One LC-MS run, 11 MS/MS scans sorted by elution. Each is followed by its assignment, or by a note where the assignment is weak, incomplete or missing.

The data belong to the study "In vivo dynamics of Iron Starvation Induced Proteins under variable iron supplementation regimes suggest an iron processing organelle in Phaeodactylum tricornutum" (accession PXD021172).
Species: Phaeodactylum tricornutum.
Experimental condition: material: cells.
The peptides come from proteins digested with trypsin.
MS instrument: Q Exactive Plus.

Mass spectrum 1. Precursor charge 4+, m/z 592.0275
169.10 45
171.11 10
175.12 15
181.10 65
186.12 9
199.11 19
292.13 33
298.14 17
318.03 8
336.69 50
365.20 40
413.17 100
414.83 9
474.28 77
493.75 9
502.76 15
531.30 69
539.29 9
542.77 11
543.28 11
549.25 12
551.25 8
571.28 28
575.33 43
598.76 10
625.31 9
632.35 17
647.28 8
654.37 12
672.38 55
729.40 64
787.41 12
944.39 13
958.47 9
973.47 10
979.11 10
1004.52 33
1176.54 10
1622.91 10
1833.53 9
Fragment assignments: 175.12 (y1), 292.13 (b2), 336.69 (y7^2+), 474.28 (y5), 571.28 (y11^2+), 575.33 (y6), 654.37 (y7-H2O), 672.38 (y7), 787.41 (y8), 944.39 (b7-H2O), 973.47 (y9)
Suggested sequence: YQEEM(+15.99)KHYVPAE(+57.02)DPTGGGKR - 0.25; or YQEEM(+15.99)KHYVPAEDPTGGGK(+57.02)R - 0.10
The doubt is over which residue is modified.
Measured neutral mass: 2364.081 Da

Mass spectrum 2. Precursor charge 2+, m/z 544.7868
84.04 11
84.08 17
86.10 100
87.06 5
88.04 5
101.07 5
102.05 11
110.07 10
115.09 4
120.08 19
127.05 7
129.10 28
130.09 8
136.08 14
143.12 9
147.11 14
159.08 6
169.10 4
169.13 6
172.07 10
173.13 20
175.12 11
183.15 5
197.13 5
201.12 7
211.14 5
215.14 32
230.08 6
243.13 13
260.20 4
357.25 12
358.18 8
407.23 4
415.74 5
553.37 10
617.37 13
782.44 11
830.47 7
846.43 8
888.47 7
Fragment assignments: 84.04 (imm E-H2O), 84.08 (imm K-NH3), 86.10 (imm L/I), 102.05 (imm E), 129.10 (y1-H2O), 130.09 (y1-NH3), 147.11 (y1), 183.15 (internal PL-CO), 211.14 (internal PL), 215.14 (a2), 230.08 (internal GD(+57.02)), 243.13 (b2), 260.20 (y2), 358.18 (internal PLM(+15.99)), 407.23 (y3), 553.37 (y5-CH4SO), 617.37 (y5), 782.44 (y7-CH4SO), 846.43 (y7)
Suggested sequence: LEGD(+57.02)PLM(+15.99)IK - 0.70
Measured neutral mass: 1087.559 Da

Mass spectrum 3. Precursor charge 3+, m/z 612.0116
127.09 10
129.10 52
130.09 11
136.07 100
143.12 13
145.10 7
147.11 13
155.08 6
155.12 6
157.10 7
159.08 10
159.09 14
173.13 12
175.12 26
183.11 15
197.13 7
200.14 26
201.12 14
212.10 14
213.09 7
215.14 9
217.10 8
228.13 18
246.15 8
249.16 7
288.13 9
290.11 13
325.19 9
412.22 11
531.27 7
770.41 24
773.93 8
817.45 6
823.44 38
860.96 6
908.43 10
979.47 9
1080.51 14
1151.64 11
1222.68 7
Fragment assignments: 173.13 (a2), 175.12 (y1), 183.11 (b2-H2O), 201.12 (b2), 325.19 (internal PNL), 412.22 (y7^2+), 773.93 (y14^2+), 817.45 (y15^2+), 823.44 (y7), 860.96 (y16^2+), 1151.64 (y10), 1222.68 (y11)
Suggested sequence: ISSPNLASLKPVH(+15.99)EGIR - 0.60; or ISSPNLASLKP(+15.99)VHEGIR - 0.15
The doubt is over which residue is modified.
Measured neutral mass: 1833.013 Da

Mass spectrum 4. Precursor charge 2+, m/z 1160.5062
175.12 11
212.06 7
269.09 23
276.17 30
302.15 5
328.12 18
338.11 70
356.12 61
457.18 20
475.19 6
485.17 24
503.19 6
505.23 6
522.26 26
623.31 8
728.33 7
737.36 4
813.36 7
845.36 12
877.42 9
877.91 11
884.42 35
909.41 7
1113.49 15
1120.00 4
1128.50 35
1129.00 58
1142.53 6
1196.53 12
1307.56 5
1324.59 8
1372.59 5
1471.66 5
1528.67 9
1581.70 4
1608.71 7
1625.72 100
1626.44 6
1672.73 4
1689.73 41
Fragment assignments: 175.12 (y1), 212.06 (b3), 269.09 (b4), 276.17 (internal FK), 328.12 (a5), 338.11 (b5-H2O), 356.12 (b5), 475.19 (a6), 485.17 (b6-H2O), 503.19 (b6), 505.23 (y4-NH3), 522.26 (y4), 623.31 (y5), 737.36 (y6), 845.36 (y15^2+), 884.42 (y7), 909.41 (y16^2+), 1113.49 (y10), 1372.59 (y12), 1689.73 (y15)
Suggested sequence: GN(-17.03)GGSFKP(+15.99)GFQMGGDFNTPSYR - 0.40; or GN(-17.03)GGSFKPGFQM(+15.99)GGDFNTPSYR - 0.30
The doubt is over which residue is modified.
Measured neutral mass: 2318.998 Da

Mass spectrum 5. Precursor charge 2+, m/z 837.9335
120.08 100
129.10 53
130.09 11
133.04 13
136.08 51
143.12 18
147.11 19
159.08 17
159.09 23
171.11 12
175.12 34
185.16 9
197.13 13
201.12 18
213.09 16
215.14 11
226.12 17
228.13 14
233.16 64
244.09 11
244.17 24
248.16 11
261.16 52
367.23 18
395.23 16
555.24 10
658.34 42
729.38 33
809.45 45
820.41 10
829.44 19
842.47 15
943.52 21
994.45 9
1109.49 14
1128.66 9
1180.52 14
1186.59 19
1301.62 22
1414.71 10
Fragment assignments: 120.08 (imm F), 129.10 (y1-H2O), 130.09 (y1-NH3), 147.11 (y1), 197.13 (internal TI-H2O), 215.14 (internal TI), 233.16 (a2), 244.09 (internal GE(+57.02)), 244.17 (y2), 261.16 (b2), 658.34 (y6), 729.38 (y7), 842.47 (y8), 943.52 (y9), 1186.59 (y11), 1301.62 (y12), 1414.71 (y13)
Suggested sequence: FLLDGE(+57.02)TIAPESTPK - 0.70
Measured neutral mass: 1673.852 Da

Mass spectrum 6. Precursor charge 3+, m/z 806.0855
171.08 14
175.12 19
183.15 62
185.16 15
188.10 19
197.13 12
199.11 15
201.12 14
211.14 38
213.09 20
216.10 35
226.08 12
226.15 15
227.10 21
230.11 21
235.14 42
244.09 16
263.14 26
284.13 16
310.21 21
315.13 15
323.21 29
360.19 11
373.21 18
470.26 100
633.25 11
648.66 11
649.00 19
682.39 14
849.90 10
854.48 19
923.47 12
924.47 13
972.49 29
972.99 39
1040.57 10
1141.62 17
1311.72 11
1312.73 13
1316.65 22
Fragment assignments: 235.14 (a2), 263.14 (b2), 360.19 (b3), 633.25 (internal PE(+57.02)GYE), 682.39 (y6), 854.48 (y8), 972.49 (y18^2+), 972.99 (y18^2+ M+1), 1040.57 (y10), 1141.62 (y11), 1311.72 (y13), 1312.73 (y13 M+1)
Suggested sequence: VYPLPE(+57.02)GYEGLTSVTAHDALVK - 0.20; or VYPLPEGYE(+57.02)GLTSVTAHDALVK - 0.20
The doubt is over which residue is modified.
Measured neutral mass: 2415.235 Da

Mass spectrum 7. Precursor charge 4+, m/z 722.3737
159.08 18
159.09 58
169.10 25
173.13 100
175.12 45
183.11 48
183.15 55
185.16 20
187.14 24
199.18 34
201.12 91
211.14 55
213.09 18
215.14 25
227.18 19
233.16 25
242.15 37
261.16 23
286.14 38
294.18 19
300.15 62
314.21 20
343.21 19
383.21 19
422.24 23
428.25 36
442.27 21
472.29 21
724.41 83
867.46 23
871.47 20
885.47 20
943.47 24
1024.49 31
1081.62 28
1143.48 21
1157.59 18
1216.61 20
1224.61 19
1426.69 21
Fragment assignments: 173.13 (a2), 183.11 (b2-H2O), 201.12 (b2), 294.18 (y2), 314.21 (b3), 422.24 (y3), 442.27 (b4), 1024.49 (y8), 1224.61 (y10), 1426.69 (y12)
Suggested sequence: TVLQPLPAPDN(+0.98)TIVMATVTEEDKQFK - 0.85
Monoisotopic mass: 2885.4732 Da; Share of listed intensity explained: 30%; Source protein: 60S ribosomal protein L13 (PTTT1_LOCUS20560, A0A8J9X4C2); Protein positions: 118-143; Measured neutral mass: 2885.466 Da

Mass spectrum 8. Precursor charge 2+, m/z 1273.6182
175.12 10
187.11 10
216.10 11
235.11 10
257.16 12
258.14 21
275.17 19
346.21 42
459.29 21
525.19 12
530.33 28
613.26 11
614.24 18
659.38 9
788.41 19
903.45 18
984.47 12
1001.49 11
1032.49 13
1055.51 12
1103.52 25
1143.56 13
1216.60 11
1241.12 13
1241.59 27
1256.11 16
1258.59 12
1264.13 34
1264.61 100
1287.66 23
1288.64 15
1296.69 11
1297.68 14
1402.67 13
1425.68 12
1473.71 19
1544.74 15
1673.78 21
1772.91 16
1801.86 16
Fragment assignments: 216.10 (b2), 257.16 (y2-H2O), 258.14 (y2-NH3), 275.17 (y2), 346.21 (y3), 459.29 (y4), 530.33 (y5), 613.26 (b7-H2O), 614.24 (b7-NH3), 659.38 (y6), 788.41 (y7), 903.45 (y8), 984.47 (b10-NH3), 1001.49 (b10), 1032.49 (y9), 1055.51 (b11-NH3), 1103.52 (y10), 1143.56 (b12), 1216.60 (y11), 1258.59 (b13), 1264.61 (p-NH3^2+), 1287.66 (y12), 1402.67 (y13), 1425.68 (b15-NH3), 1473.71 (y14), 1544.74 (y15), 1673.78 (y16), 1801.86 (y17)
Suggested sequence: QSEASGALKEAADALAEDEEALAQK isolated at M+1 - 0.99
Monoisotopic mass: 2544.2191 Da; Share of listed intensity explained: 75%; Source protein: Cathepsin propeptide inhibitor domain-containing protein (PHATRDRAFT_42494, B7FRH5); Protein positions: 154-178; Measured neutral mass: 2545.222 Da (M+1 peak)

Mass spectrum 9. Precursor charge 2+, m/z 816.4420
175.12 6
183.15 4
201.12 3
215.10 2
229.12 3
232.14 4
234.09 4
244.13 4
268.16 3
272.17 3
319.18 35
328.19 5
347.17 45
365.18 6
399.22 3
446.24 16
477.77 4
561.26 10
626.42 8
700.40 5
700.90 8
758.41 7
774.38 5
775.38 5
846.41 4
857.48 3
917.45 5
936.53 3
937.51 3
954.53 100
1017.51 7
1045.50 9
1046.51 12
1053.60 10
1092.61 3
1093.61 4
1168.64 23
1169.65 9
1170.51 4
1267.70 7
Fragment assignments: none
Suggested sequence: no peptide assigned
Measured neutral mass: 1630.869 Da

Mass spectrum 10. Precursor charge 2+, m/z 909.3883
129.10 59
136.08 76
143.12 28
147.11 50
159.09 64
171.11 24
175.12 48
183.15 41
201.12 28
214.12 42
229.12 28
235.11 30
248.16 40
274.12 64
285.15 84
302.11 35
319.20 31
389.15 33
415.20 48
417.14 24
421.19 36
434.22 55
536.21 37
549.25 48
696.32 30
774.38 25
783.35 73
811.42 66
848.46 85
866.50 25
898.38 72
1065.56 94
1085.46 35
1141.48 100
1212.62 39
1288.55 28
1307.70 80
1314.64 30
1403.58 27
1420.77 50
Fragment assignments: 129.10 (y1-H2O), 147.11 (y1), 159.09 (imm W), 248.16 (y2), 274.12 (a3), 302.11 (b3), 319.20 (y3), 389.15 (internal WDS), 415.20 (b4), 434.22 (y4), 536.21 (internal WDSF), 549.25 (y5), 696.32 (y6), 783.35 (y7), 898.38 (y8), 1141.48 (y10), 1288.55 (y11), 1403.58 (y12)
Suggested sequence: N(-17.03)GFIDFGWDSFDDATK - 0.70
Measured neutral mass: 1816.762 Da

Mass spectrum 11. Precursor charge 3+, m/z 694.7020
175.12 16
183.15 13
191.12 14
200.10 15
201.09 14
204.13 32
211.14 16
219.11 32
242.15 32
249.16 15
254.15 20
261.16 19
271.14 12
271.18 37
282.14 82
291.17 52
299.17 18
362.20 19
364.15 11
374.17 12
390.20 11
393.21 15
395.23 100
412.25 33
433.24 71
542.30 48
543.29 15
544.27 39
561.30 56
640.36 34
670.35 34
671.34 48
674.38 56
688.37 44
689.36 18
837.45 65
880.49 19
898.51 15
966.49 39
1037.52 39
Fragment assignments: 183.15 (internal PL-CO), 191.12 (internal FA-CO), 200.10 (internal QA), 201.09 (internal AE), 204.13 (y2), 211.14 (internal PL), 219.11 (internal FA), 242.15 (internal IQ), 261.16 (internal LF), 271.14 (internal QAA), 271.18 (a2), 282.14 (b2-NH3), 291.17 (y3), 299.17 (b2), 362.20 (y4), 364.15 (internal AEY), 390.20 (internal LFE), 395.23 (b3-NH3), 412.25 (b3), 433.24 (y5), 542.30 (b4-NH3), 543.29 (y6-H2O), 544.27 (y6-NH3), 561.30 (y6), 670.35 (b5-H2O), 671.34 (b5-NH3), 674.38 (y7), 688.37 (b5), 689.36 (y13-NH3^2+), 837.45 (y8), 880.49 (b7-H2O), 898.51 (b7), 966.49 (y9), 1037.52 (y10)
Suggested sequence: (+57.02)-QILFEPLFAEYIQAASGK - 0.45
Measured neutral mass: 2081.084 Da